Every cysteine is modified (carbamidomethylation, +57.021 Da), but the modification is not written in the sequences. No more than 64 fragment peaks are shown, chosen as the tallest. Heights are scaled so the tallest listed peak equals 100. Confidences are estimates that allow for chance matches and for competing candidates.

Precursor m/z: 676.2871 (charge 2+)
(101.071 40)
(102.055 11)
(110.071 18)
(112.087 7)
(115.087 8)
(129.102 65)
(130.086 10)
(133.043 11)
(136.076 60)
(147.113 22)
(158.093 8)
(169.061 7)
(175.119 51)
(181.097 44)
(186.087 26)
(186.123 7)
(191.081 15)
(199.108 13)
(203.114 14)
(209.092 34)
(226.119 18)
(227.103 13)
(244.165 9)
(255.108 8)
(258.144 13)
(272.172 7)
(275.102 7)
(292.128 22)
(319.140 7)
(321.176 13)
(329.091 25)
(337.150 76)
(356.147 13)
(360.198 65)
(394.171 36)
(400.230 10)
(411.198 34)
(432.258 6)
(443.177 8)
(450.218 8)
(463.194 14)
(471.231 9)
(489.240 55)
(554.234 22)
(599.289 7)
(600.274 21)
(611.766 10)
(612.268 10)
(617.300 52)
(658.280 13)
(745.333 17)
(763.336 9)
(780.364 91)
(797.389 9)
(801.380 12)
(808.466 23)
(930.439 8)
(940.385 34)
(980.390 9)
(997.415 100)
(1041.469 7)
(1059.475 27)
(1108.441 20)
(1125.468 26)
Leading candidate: EPQGCYQEGQR, probability 99%
Calculated monoisotopic mass: 1350.5623 Da
Bonds covered: 9 of 10
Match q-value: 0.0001
Residues the ladder does not order: G9-Q10
Fragment annotation: 175.119 is y1 | 360.198 is y3 | 489.240 is y4 | 617.300 is y5 | 780.364 is y6 | 940.385 is y7 | 997.415 is y8 | 1125.468 is y9 | 611.766 is y10²⁺ | 227.103 is b2 | 158.093 is y1-NH3 | 471.231 is y4-H2O | 599.289 is y5-H2O | 600.274 is y5-NH3 | 763.336 is y6-NH3 | 980.390 is y8-NH3 | 1108.441 is y9-NH3 | 554.234 is y9-H2O²⁺ | 209.092 is b2-H2O | 337.150 is b3-H2O | 394.171 is b4-H2O | 102.055 is a1 | 199.108 is a2 | 186.087 is int QG | 226.119 is int PQ | 292.128 is int YQ | 101.071 is imm(Q) | 112.087 is imm(R-NH3) | 133.043 is imm(C(cam)) | 136.076 is imm(Y) | 612.268 is y10²⁺ iso1

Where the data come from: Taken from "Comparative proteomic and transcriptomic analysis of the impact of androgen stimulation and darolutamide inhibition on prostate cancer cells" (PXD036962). The sample originates from Homo sapiens. Proteins were subjected to digestion with trypsin. Precursors were fragmented using HCD; instrument: Q Exactive Plus.